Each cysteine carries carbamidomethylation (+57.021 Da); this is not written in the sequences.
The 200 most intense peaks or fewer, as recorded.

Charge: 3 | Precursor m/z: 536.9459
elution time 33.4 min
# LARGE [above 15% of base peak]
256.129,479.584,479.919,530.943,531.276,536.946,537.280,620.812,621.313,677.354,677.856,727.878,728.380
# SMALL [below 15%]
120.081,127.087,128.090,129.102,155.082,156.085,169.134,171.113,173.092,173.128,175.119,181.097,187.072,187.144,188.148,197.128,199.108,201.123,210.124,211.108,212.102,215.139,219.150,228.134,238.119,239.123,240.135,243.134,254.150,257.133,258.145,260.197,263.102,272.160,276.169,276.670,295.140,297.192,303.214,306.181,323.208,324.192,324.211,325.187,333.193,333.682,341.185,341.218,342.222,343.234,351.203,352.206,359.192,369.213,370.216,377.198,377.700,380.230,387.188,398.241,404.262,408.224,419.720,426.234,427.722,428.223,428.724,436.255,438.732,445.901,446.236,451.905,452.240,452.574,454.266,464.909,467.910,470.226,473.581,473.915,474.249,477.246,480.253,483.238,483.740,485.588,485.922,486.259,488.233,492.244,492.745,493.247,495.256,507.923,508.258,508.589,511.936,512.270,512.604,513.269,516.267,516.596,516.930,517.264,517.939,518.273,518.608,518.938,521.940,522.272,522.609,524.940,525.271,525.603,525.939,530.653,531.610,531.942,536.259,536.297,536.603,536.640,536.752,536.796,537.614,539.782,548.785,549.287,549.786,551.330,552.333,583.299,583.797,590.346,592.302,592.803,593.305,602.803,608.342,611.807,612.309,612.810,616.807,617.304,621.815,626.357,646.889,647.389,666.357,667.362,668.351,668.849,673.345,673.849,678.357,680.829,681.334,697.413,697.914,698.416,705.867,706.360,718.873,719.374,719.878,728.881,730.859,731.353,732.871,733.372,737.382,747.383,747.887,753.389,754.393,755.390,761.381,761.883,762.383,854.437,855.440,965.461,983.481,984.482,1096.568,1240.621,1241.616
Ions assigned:
- 120.081: immonium F
- 127.087: a2
- 128.090: a2 iso1
- 155.082: b2
- 156.085: b2 iso1
- 171.113: LG internal
- 173.128: SI-CO internal
- 175.119: y1
- 181.097: PT-H2O internal
- 187.144: TL-CO internal
- 188.148: TL-CO internal iso1
- 197.128: TL-H2O internal
- 199.108: PT internal
- 201.123: SI internal
- 215.139: TL internal
- 228.134: a3
- 238.119: b3-H2O
- 239.123: b3-H2O iso1
- 240.135: LGS-H2O internal
- 243.134: IE internal
- 254.150: TLG-H2O internal
- 256.129: b3
- 257.133: b3 iso1
- 258.145: LGS internal
- 263.102: DF internal
- 272.160: TLG internal
- 276.169: y4++
- 276.670: y4++ iso1
- 303.214: y2
- 333.682: y5++
- 341.218: a4
- 342.222: a4 iso1
- 351.203: b4-H2O
- 352.206: b4-H2O iso1
- 359.192: TLGS internal
- 369.213: b4
- 370.216: b4 iso1
- 377.198: y6++
- 377.700: y6++ iso1
- 387.188: GSIE internal
- 398.241: a5
- 404.262: y3
- 408.224: b5-H2O
- 426.234: b5
- 427.722: y7++
- 428.223: y7++ iso1
- 428.724: y7++ iso2
- 451.905: y12+++
- 452.240: y12+++ iso1
- 452.574: y12+++ iso2
- 483.238: y8-H2O++
- 483.740: y8-H2O++ iso1
- 485.588: y13+++
- 485.922: y13+++ iso1
- 486.259: y13+++ iso2
- 492.244: y8++
- 492.745: y8++ iso1
- 493.247: y8++ iso2
- 495.256: b6-H2O
- 517.939: y14+++
- 518.273: y14+++ iso1
- 518.608: y14+++ iso2
- 518.938: y14+++ iso3
- 530.943: precursor-H2O+++
- 531.276: precursor-H2O+++ iso1
- 531.610: precursor-H2O+++ iso2
- 531.942: precursor-H2O+++ iso3
- 536.946: precursor+++
- 537.280: precursor+++ iso1
- 537.614: precursor+++ iso2
- 539.782: y9-H2O++
- 548.785: y9++
- 549.287: y9++ iso1
- 549.786: y9++ iso2
- 551.330: y4
- 552.333: y4 iso1
- 583.299: y10-H2O++
- 583.797: y10-H2O++ iso1
- 592.302: y10++
- 592.803: y10++ iso1
- 593.305: y10++ iso2
- 608.342: b7-H2O
- 611.807: y11-H2O++
- 612.309: y11-H2O++ iso1
- 612.810: y11-H2O++ iso2
- 620.812: y11++
- 621.313: y11++ iso1
- 621.815: y11++ iso2
- 626.357: b7
- 666.357: y5
- 667.362: y5 iso1
- 668.351: y12-H2O++
- 668.849: y12-H2O++ iso1
- 677.354: y12++
- 677.856: y12++ iso1
- 678.357: y12++ iso2
- 718.873: y13-H2O++
- 719.374: y13-H2O++ iso1
- 719.878: y13-H2O++ iso2
- 727.878: y13++
- 728.380: y13++ iso1
- 728.881: y13++ iso2
- 737.382: b8-H2O
- 753.389: y6
- 754.393: y6 iso1
- 755.390: y6 iso2
- 854.437: y7
- 855.440: y7 iso1
- 965.461: y8-H2O
- 983.481: y8
- 984.482: y8 iso1
- 1096.568: y9
- 1240.621: y11
- 1241.616: y11 iso1
Interpretation: GPTLGSIETSDFTKR (prob. 99%)
PTMs: none; Molecular formula: C69H113N19O25; Error: +0.2 ppm; Intensity explained: 82%; Order not fixed by the main ion series: none

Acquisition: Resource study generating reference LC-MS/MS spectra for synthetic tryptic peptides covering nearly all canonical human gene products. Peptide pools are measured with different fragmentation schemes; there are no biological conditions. Sample conditions: run type: standard. Fragmentation was carried out by HCD. These are synthetic peptides, not a digest.